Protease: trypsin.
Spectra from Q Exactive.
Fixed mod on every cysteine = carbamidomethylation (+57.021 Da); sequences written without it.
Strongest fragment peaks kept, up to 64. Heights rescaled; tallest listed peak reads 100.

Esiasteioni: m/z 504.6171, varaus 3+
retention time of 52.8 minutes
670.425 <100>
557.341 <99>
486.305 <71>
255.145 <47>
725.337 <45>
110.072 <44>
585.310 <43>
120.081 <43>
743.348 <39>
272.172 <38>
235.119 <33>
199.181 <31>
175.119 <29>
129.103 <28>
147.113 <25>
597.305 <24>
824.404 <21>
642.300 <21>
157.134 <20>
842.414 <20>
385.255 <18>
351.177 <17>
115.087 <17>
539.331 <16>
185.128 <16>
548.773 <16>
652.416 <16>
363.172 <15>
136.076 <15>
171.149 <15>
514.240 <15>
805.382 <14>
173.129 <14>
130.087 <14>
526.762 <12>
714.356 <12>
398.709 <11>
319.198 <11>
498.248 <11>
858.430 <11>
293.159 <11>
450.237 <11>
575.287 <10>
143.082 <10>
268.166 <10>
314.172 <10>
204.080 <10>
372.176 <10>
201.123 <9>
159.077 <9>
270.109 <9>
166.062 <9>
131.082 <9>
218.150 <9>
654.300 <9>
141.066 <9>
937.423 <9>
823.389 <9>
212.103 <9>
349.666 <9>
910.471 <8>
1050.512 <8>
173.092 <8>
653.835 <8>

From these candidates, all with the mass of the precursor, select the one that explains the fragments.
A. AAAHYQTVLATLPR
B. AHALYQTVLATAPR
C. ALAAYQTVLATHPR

A; AAAHYQTVLATLPR.

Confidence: 0.99
What each peak is: 175.119 is y1; 272.172 is y2; 385.255 is y3; 486.305 is y4; 557.341 is y5; 670.425 is y6; 143.082 is b2; 351.177 is b4; 514.240 is b5; 642.300 is b6; 743.348 is b7; 372.176 is b7(2+); 842.414 is b8; 255.145 is y2-NH3; 539.331 is y5-H2O; 652.416 is y6-H2O; 725.337 is b7-H2O; 363.172 is b7-H2O(2+); 824.404 is b8-H2O; 115.087 is a2; 157.134 is internal LA-CO; 173.092 is internal AT; 173.129 is internal TV-CO; 185.128 is internal LA; 201.123 is internal TV; 110.072 is imm(H); 136.076 is imm(Y)
Probably co-isolated: LRAEESTAHTPIIFMTAK, 4+, precursor 504.77. Ions: 147.113 is y1; 218.150 is y2; 319.198 is y3; 450.237 is y4; 597.305 is y5; 858.430 is b8